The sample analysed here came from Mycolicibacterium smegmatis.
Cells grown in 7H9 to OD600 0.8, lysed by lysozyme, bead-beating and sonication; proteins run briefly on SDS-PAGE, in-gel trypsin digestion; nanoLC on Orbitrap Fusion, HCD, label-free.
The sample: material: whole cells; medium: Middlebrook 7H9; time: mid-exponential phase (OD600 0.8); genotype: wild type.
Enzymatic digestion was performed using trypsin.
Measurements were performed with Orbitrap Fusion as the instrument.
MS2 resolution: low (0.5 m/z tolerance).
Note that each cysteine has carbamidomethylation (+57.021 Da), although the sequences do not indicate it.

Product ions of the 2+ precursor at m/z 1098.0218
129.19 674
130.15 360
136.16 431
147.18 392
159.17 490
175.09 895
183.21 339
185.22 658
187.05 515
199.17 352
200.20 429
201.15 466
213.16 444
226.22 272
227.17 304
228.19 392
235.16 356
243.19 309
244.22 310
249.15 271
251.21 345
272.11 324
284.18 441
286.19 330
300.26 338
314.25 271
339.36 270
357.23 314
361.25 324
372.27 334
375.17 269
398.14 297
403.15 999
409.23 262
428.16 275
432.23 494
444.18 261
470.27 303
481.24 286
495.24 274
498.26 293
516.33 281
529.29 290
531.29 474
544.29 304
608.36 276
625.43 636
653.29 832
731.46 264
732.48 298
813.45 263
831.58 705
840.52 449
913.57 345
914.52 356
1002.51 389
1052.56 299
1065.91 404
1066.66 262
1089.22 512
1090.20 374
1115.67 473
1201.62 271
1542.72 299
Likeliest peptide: DTGEIHPNTDIAEAAEWVAR - 90%
PTMs: none
Elemental formula: C94H143N27O34
Bonds covered: 8 of 19
Neutral mass: 2194.029 Da
Order taken from the database: D1-E4, P7-D10, A12-A14, A15-E16, W17-A19
Explained peaks:
129.19 674 ?
130.15 360 ?
136.16 431 ?
147.18 392 ?
159.17 490 imm W
175.09 895 y1
183.21 339 ?
185.22 658 ?
187.05 515 ?
199.17 352 ?
200.20 429 ?
201.15 466 ?
213.16 444 ?
226.22 272 ?
227.17 304 ?
228.19 392 y2-H2O
235.16 356 ?
243.19 309 ?
244.22 310 ?
249.15 271 ?
251.21 345 ?
272.11 324 ?
284.18 441 ?
286.19 330 ?
300.26 338 ?
314.25 271 ?
339.36 270 ?
357.23 314 ?
361.25 324 ?
372.27 334 ?
375.17 269 a4
398.14 297 ?
403.15 999 b4
409.23 262 ?
428.16 275 ?
432.23 494 ?
444.18 261 ?
470.27 303 ?
481.24 286 ?
495.24 274 ?
498.26 293 b5-H2O
516.33 281 b5
529.29 290 ?
531.29 474 y4
544.29 304 ?
608.36 276 ?
625.43 636 ?
653.29 832 b6
731.46 264 y6
732.48 298 ?
813.45 263 ?
831.58 705 ?
840.52 449 y15++
913.57 345 ?
914.52 356 ?
1002.51 389 y9
1052.56 299 a10
1065.91 404 ?
1066.66 262 ?
1089.22 512 precursor-H2O++
1090.20 374 ?
1115.67 473 y10
1201.62 271 ?
1542.72 299 y14